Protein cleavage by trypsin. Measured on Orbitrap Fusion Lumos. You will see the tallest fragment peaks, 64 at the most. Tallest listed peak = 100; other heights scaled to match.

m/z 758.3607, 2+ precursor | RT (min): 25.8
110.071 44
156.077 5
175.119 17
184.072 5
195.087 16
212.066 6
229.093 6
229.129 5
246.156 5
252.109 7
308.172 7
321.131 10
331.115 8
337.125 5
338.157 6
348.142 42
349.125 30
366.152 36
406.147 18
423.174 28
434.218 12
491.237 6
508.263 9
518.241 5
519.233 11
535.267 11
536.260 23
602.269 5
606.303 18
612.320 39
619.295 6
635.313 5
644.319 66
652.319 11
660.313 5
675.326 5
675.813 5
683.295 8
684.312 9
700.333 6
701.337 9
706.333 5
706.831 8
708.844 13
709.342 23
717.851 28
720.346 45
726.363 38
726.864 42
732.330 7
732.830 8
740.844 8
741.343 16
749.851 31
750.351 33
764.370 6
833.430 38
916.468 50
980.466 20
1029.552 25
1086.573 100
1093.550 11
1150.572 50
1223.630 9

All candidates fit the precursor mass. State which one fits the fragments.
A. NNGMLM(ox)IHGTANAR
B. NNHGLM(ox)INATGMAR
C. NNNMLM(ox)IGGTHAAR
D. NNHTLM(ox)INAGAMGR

Best fit: B
b and y ions matched in the spectrum: 6 for A, 18 for B, 6 for C and 8 for D.

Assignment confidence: 0.99
Peak assignments: imm(H) (110.071), y1 (175.119), int HG (195.087), b2-NH3 (212.066), b2 (229.093), y2-NH3 (229.129), y2 (246.156), int NH (252.109), int HGL (308.172), a3 (338.157), b3-H2O (348.142), b3-NH3 (349.125), b3 (366.152), b4-NH3 (406.147), b4 (423.174), y4 (434.218), b9++ (491.237), a5 (508.263), b5-NH3 (519.233), y5 (535.267), b5 (536.260), y6 (606.303), y12-CH4SO++ (612.320), b6-CH4SO (619.295), y12-H2O++ (635.313), y12++ (644.319), b6 (683.295), y13++ (701.337), y7 (720.346), precursor-CH4SO++ (726.363), precursor-CH4SO++ M+1 (726.864), precursor-NH3++ (749.851), precursor-NH3++ M+1 (750.351), y8 (833.430), y9-CH4SO (916.468), y9 (980.466), y10-CH4SO (1029.552), y11-CH4SO (1086.573), y10 (1093.550), y11 (1150.572), y12-CH4SO (1223.630)